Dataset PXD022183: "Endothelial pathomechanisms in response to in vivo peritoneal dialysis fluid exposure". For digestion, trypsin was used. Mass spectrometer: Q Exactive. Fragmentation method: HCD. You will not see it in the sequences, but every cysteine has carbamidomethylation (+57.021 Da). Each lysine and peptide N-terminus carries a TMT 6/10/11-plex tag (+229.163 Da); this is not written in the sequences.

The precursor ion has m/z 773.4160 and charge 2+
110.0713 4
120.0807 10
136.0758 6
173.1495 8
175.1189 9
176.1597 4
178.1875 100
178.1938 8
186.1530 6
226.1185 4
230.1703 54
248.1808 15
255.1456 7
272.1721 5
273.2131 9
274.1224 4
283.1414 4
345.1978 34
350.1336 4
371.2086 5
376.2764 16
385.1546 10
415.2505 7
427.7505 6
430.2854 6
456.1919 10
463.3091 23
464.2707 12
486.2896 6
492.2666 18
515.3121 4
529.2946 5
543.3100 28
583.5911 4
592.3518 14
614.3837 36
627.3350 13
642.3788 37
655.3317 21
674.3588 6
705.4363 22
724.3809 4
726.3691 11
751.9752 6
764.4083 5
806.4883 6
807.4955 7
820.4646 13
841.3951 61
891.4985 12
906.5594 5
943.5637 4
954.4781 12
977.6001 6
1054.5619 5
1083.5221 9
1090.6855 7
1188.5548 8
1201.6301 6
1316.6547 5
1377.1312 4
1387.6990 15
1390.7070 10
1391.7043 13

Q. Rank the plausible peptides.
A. DFYADLESK 99%

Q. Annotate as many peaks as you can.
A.
  120.0807 immonium F
  136.0758 immonium Y
  230.1703 whole tag
  345.1978 b1
  350.1336 int. YAD
  376.2764 y1
  463.3091 y2
  464.2707 a2
  492.2666 b2
  592.3518 y3
  627.3350 a3
  655.3317 b3
  705.4363 y4
  726.3691 b4
  764.4083 prec-H2O(2+)
  820.4646 y5
  841.3951 b5
  891.4985 y6
  954.4781 b6
  1054.5619 y7
  1083.5221 b7
  1201.6301 y8

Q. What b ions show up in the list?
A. b1, b2, b3, b4, b5, b6 and b7.

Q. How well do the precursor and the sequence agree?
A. The calculated value is m/z 773.4137, and the resulting error is +3.0 ppm.